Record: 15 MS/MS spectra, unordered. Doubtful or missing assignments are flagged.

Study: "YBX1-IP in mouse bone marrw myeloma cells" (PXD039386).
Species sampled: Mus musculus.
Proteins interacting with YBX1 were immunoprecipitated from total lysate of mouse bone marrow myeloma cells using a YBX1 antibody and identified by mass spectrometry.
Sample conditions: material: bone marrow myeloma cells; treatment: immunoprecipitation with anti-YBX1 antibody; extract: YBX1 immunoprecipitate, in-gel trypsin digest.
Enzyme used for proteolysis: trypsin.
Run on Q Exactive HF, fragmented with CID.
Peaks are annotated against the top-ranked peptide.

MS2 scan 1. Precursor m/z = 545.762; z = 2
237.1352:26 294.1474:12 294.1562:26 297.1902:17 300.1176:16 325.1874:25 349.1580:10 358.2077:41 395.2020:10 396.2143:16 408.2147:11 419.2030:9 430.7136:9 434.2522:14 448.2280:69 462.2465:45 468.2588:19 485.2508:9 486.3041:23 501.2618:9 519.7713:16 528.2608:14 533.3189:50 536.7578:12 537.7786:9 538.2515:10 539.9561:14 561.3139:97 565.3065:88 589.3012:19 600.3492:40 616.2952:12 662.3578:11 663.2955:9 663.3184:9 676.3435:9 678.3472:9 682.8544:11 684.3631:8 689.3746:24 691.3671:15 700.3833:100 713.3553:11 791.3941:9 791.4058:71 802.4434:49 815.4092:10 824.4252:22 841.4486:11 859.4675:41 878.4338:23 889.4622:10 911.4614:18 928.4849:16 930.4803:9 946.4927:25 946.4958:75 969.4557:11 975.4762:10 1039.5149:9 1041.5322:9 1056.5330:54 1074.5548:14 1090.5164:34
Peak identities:
| m/z | ion |
|---|---|
| 468.2588 | y4 |
| 565.3065 | y5 |
| 791.4058 | y7 |
| 878.4338 | y8 |
| 975.4762 | y9 |
| 300.1176 | b3 |
| 676.3435 | y6-H2O |
| 430.7136 | y8-H2O++ |
| 536.7578 | p-H2O++ |
| 1090.5164 | p |
First choice: DPSPEPPSHK 0.99
Taxon: Mus musculus

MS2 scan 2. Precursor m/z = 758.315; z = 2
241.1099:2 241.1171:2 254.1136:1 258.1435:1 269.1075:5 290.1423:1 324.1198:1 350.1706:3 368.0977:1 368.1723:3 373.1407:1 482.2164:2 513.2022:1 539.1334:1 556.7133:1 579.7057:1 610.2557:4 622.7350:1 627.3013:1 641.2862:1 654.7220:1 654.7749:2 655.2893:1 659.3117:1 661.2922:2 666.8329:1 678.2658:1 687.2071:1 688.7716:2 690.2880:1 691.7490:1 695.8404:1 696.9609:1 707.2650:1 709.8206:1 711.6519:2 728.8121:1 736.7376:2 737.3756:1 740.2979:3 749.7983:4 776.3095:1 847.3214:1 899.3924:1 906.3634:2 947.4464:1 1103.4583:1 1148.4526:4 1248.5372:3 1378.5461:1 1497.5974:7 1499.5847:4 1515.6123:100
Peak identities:
| m/z | ion |
|---|---|
| 290.1423 | y2 |
| 661.2922 | y5 |
| 776.3095 | y6 |
| 1148.4526 | y9 |
| 1378.5461 | y11 |
| 269.1075 | b2 |
| 368.1723 | b3 |
| 482.2164 | b4 |
| 740.2979 | b6 |
| 350.1706 | b3-H2O |
| 241.1099 | a2 |
| 749.7983 | p-NH3++ |
| 1515.6123 | p |
First choice: HMVNEEDENQDR 0.99
Taxon: Mus musculus

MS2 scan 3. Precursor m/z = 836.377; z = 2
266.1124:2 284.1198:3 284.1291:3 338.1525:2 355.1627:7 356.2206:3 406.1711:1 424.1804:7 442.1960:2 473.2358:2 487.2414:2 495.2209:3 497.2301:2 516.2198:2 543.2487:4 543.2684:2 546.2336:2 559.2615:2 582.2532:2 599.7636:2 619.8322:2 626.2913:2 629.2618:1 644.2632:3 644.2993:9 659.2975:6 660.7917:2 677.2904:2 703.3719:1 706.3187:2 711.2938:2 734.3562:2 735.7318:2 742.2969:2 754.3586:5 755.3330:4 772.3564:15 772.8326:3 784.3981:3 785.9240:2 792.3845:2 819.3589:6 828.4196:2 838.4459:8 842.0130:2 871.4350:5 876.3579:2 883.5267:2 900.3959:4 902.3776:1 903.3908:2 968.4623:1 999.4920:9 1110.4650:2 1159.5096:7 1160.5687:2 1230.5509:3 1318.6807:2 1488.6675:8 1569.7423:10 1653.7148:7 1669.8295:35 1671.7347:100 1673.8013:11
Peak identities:
| m/z | ion |
|---|---|
| 543.2487 | y5 |
| 644.2993 | y6 |
| 772.3564 | y7 |
| 871.4350 | y8 |
| 999.4920 | y9 |
| 1159.5096 | y10 |
| 1230.5509 | y11 |
| 659.2975 | y12++ |
| 284.1198 | b3 |
| 355.1627 | b4 |
| 442.1960 | b5 |
| 900.3959 | b9 |
| 626.2913 | y6-H2O |
| 754.3586 | y7-H2O |
| 755.3330 | y7-NH3 |
| 266.1124 | b3-H2O |
| 424.1804 | b5-H2O |
| 495.2209 | b6-H2O |
| 1671.7347 | p |
| 516.2198 | int(C(+57.02)QVQ) |
First choice: (-17.03)-QATASAC(+57.02)QVQTGSDHK 0.99
Taxon: Mus musculus

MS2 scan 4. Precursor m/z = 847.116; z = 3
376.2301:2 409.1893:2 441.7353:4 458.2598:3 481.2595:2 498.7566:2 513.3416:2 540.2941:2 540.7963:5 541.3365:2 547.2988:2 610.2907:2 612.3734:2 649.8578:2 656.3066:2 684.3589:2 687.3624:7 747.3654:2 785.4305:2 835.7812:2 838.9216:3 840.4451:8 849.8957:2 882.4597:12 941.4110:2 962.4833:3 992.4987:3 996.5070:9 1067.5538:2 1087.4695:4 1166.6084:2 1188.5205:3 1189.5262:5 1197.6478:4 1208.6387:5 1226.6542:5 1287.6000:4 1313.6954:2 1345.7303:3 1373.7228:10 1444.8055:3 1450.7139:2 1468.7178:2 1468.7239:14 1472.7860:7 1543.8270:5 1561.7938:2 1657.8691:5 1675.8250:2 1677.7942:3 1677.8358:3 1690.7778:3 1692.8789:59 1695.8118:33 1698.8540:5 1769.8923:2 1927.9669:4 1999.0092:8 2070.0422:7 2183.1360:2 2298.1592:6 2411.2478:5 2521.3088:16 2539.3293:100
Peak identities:
| m/z | ion |
|---|---|
| 547.2988 | y4 |
| 684.3589 | y5 |
| 882.4597 | y7 |
| 441.7353 | y7++ |
| 996.5070 | y8 |
| 498.7566 | y8++ |
| 1067.5538 | y9 |
| 1166.6084 | y10 |
| 1313.6954 | y11 |
| 1561.7938 | y13 |
| 1698.8540 | y14 |
| 1769.8923 | y15 |
| 1927.9669 | y17 |
| 1999.0092 | y18 |
| 2070.0422 | y19 |
| 2183.1360 | y20 |
| 2298.1592 | y21 |
| 2411.2478 | y22 |
| 541.3365 | b5 |
| 612.3734 | b6 |
| 540.2941 | b11++ |
| 1226.6542 | b12 |
| 1373.7228 | b13 |
| 687.3624 | b13++ |
| 1472.7860 | b14 |
| 1543.8270 | b15 |
| 1657.8691 | b16 |
| 481.2595 | b10-NH3++ |
| 1208.6387 | b12-H2O |
| 513.3416 | a5 |
| 1345.7303 | a13 |
| 1444.8055 | a14 |
| 2539.3293 | p |
First choice: KLDLAASAAHTFFVANPTHLQMR 0.99
Taxon: Mus musculus

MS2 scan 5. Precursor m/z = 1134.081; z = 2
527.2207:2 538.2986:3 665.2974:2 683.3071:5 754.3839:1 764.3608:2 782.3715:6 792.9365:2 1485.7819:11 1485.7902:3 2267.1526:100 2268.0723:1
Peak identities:
| m/z | ion |
|---|---|
| 538.2986 | y4 |
| 1485.7819 | y13 |
| 792.9365 | y14++ |
| 683.3071 | b6 |
| 782.3715 | b7 |
| 665.2974 | b6-H2O |
| 764.3608 | b7-H2O |
| 2267.1526 | p |
First choice: GVSFYEVPPHLFAVADTVYR 0.60

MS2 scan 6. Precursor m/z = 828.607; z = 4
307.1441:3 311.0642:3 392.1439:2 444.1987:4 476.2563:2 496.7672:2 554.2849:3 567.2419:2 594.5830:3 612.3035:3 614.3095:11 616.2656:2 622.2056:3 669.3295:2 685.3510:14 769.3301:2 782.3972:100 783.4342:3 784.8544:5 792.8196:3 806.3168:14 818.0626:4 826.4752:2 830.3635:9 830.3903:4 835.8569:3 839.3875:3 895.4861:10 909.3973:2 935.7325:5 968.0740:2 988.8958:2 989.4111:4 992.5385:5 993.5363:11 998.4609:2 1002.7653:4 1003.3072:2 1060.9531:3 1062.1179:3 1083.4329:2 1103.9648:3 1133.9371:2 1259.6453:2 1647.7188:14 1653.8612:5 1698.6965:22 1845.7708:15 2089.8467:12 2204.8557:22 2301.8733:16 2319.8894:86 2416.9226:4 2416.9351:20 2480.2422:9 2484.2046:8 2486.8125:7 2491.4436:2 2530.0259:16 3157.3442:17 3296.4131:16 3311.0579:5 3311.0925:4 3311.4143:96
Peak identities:
| m/z | ion |
|---|---|
| 307.1441 | y2 |
| 444.1987 | y3 |
| 614.3095 | y5 |
| 685.3510 | y6 |
| 782.3972 | y7 |
| 895.4861 | y8 |
| 992.5385 | y9 |
| 496.7672 | y9++ |
| 554.2849 | y10++ |
| 3157.3442 | y27 |
| 839.3875 | b8 |
| 1698.6965 | b15 |
| 1845.7708 | b16 |
| 2089.8467 | b18 |
| 2204.8557 | b19 |
| 2319.8894 | b20 |
| 2416.9351 | b21 |
| 806.3168 | b21+++ |
| 2530.0259 | b22 |
| 2301.8733 | b20-H2O |
| 3311.4143 | p |
| 392.1439 | int(EFD) |
First choice: GPPQQHGHHSEFDDEFEDDDPLPAIGHC(+57.02)K 0.90
Taxon: Mus musculus

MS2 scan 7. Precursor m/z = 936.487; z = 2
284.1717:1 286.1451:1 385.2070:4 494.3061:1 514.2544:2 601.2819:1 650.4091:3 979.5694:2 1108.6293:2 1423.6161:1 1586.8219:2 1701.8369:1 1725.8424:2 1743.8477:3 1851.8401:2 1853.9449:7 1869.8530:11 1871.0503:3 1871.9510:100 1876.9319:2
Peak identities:
| m/z | ion |
|---|---|
| 284.1717 | y2 |
| 494.3061 | y4 |
| 650.4091 | y5 |
| 979.5694 | y8 |
| 1108.6293 | y9 |
| 1586.8219 | y13 |
| 1701.8369 | y14 |
| 286.1451 | b3 |
| 385.2070 | b4 |
| 514.2544 | b5 |
| 601.2819 | b6 |
| 1725.8424 | b15 |
| 1871.9510 | p |
First choice: GLDVESYESLERPLHK 0.90
Taxon: Mus musculus

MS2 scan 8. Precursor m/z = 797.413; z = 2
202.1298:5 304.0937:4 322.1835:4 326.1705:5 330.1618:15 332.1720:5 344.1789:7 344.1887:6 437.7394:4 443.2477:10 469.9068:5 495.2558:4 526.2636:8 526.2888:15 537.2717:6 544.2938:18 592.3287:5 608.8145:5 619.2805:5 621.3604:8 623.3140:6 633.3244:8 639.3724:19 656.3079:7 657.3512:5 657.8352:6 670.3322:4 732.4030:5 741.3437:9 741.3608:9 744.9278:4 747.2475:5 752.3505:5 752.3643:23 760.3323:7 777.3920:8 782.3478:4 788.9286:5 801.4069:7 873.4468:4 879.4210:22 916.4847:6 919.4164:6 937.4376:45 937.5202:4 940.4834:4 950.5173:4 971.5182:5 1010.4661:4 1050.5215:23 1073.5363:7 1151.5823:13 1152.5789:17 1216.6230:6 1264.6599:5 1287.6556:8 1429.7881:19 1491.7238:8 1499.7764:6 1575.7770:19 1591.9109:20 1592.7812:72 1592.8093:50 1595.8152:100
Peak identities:
| m/z | ion |
|---|---|
| 495.2558 | y4 |
| 623.3140 | y5 |
| 752.3505 | y6 |
| 937.4376 | y8 |
| 1050.5215 | y9 |
| 1151.5823 | y10 |
| 1264.6599 | y11 |
| 330.1618 | b3 |
| 443.2477 | b4 |
| 544.2938 | b5 |
| 971.5182 | b9 |
| 919.4164 | y8-H2O |
| 526.2888 | b5-H2O |
| 639.3724 | b6-H2O |
| 326.1705 | int(ELT-H2O) |
| 344.1789 | int(ELT) |
| 1152.5789 | y10 isotope |
First choice: SLELTLGQEQNAYK 0.99
Taxon: Mus musculus

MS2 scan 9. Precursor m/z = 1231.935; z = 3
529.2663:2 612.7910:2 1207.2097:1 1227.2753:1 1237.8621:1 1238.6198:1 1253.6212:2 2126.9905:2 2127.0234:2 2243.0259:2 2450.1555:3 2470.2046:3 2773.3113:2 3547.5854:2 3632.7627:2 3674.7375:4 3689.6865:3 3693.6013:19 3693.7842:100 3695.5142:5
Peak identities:
| m/z | ion |
|---|---|
| 529.2663 | y4 |
| 612.7910 | y11++ |
| 2126.9905 | y20 |
| 2470.2046 | b23 |
| 3693.7842 | p |
First choice: TPELLTSSRPEQLDPSPFSQTSAPGSPNGWPQER 0.60

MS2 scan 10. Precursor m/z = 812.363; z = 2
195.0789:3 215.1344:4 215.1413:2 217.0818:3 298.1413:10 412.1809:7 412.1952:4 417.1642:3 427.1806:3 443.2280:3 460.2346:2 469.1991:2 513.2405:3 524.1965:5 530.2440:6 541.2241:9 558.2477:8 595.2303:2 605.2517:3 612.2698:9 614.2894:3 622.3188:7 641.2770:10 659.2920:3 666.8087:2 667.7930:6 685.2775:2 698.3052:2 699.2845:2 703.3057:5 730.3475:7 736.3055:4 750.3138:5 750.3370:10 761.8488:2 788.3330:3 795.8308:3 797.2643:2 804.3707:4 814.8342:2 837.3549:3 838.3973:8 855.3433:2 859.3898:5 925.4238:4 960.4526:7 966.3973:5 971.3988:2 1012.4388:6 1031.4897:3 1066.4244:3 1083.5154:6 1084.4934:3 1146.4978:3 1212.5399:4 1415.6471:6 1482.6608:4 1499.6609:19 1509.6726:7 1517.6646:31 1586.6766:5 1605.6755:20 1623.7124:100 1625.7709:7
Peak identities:
| m/z | ion |
|---|---|
| 622.3188 | y6 |
| 838.3973 | y8 |
| 925.4238 | y9 |
| 1012.4388 | y10 |
| 1083.5154 | y11 |
| 1212.5399 | y12 |
| 1509.6726 | y15 |
| 412.1809 | b4 |
| 541.2241 | b5 |
| 612.2698 | b6 |
| 699.2845 | b7 |
| 698.3052 | y14-NH3++ |
| 195.0789 | b2-NH3 |
| 524.1965 | b5-NH3 |
| 595.2303 | b6-NH3 |
| 855.3433 | b9-H2O |
| 1623.7124 | p |
First choice: NPAEEASSSEPAGSYK 0.90
Taxon: Mus musculus

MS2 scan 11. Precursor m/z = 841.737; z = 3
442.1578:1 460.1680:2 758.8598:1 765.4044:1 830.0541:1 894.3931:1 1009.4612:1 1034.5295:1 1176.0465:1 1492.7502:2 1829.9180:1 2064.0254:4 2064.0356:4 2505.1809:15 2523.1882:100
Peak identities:
| m/z | ion |
|---|---|
| 1492.7502 | y12 |
| 1829.9180 | y15 |
| 2064.0254 | y17 |
| 460.1680 | b4 |
| 894.3931 | b8 |
| 758.8598 | b13++ |
| 442.1578 | b4-H2O |
| 2523.1882 | p |
First choice: ESQDPHSIHDKELQDQEFGKR 0.90
Taxon: Mus musculus

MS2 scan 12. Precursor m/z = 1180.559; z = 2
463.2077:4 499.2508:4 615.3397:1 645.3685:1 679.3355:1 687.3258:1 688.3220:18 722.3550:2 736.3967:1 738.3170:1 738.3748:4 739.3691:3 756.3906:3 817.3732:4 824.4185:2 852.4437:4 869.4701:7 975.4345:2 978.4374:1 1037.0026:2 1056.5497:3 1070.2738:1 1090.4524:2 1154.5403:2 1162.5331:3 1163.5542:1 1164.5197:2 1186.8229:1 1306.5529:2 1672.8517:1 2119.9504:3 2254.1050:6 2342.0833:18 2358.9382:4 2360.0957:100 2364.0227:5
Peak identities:
| m/z | ion |
|---|---|
| 463.2077 | y3 |
| 688.3220 | y5 |
| 817.3732 | y6 |
| 975.4345 | y8 |
| 1090.4524 | y9 |
| 499.2508 | b4 |
| 756.3906 | b7 |
| 869.4701 | b8 |
| 738.3748 | b7-H2O |
| 739.3691 | b7-NH3 |
| 852.4437 | b8-NH3 |
| 2360.0957 | p |
First choice: QIQEGTVLWSQDGTEPQQC(+57.02)R 0.90
Taxon: Mus musculus

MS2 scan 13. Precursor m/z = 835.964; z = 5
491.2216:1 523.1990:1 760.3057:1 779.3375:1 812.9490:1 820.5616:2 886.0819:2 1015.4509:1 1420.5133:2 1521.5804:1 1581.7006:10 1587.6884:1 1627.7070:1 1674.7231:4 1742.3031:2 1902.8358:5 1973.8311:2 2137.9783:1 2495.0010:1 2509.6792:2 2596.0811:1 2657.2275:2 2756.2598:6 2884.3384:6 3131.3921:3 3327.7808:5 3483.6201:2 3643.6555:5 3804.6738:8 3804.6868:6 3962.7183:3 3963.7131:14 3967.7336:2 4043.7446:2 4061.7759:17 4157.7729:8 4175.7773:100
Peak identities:
| m/z | ion |
|---|---|
| 2756.2598 | y22 |
| 2884.3384 | y23 |
| 1015.4509 | y24+++ |
| 3131.3921 | y25 |
| 3483.6201 | y28 |
| 1742.3031 | y28++ |
| 3643.6555 | y29 |
| 3963.7131 | y31 |
| 523.1990 | b8++ |
| 1420.5133 | b11 |
| 1521.5804 | b12 |
| 2495.0010 | b20 |
| 1973.8311 | y31-NH3++ |
| 4043.7446 | y32-NH3 |
| 4175.7773 | p |
First choice: DPC(+57.02)C(+57.02)C(+57.02)RPVSC(+57.02)QTTVC(+57.02)RPVTC(+57.02)VPHC(+57.02)TRPIC(+57.02)EPC(+57.02)R 0.90

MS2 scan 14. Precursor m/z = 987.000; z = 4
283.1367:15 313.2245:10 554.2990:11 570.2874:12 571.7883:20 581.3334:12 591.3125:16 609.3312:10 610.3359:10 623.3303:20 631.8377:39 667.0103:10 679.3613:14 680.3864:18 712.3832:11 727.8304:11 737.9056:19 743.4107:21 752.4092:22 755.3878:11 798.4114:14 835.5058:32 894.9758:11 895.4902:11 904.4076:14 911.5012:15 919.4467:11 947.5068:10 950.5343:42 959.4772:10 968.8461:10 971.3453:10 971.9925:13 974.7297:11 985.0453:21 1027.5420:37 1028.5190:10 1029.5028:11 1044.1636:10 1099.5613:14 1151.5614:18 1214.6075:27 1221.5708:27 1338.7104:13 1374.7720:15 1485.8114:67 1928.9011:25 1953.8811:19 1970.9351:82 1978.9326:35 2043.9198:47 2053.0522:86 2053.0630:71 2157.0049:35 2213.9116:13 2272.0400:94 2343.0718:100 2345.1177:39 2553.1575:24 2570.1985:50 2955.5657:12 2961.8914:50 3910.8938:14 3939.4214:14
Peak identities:
| m/z | ion |
|---|---|
| 1928.9011 | y16 |
| 2043.9198 | y17 |
| 2157.0049 | y18 |
| 2272.0400 | y19 |
| 2343.0718 | y20 |
| 1221.5708 | y21++ |
| 2570.1985 | y22 |
| 609.3312 | b6 |
| 835.5058 | b8 |
| 950.5343 | b9 |
| 631.8377 | b12++ |
| 752.4092 | b14++ |
| 894.9758 | b17++ |
| 2553.1575 | y22-NH3 |
| 623.3303 | b12-NH3++ |
| 1485.8114 | b14-H2O |
| 743.4107 | b14-H2O++ |
| 554.2990 | int(PNTLQ) |
First choice: VTSAIHLIDPNTLQVADIDGNTFWSHPFNSLC(+57.02)HPK 0.90
Taxon: Mus musculus

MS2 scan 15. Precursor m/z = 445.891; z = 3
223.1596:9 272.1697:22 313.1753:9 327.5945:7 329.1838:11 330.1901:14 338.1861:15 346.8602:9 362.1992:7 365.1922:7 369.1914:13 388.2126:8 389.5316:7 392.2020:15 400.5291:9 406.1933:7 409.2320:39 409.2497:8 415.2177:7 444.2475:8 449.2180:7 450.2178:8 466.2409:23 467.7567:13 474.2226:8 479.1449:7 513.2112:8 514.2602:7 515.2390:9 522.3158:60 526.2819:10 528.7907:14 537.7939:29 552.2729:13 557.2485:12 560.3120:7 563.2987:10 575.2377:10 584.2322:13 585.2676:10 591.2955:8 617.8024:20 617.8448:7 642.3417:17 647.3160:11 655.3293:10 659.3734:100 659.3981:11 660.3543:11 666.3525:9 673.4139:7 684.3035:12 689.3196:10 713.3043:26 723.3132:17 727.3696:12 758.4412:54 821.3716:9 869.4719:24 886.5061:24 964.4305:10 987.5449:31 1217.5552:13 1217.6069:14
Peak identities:
| m/z | ion |
|---|---|
| 272.1697 | y2 |
| 409.2320 | y3 |
| 522.3158 | y4 |
| 659.3734 | y5 |
| 330.1901 | y5++ |
| 758.4412 | y6 |
| 886.5061 | y7 |
| 987.5449 | y8 |
| 537.7939 | y9++ |
| 617.8024 | y10++ |
| 392.2020 | y3-NH3 |
| 642.3417 | y5-NH3 |
| 869.4719 | y7-NH3 |
| 528.7907 | y9-H2O++ |
| 329.1838 | int(TQV) |
| 365.1922 | int(QVH) |
| 466.2409 | int(TQVH) |
First choice: TC(+57.02)STQVHLHPR 0.99
Taxon: Mus musculus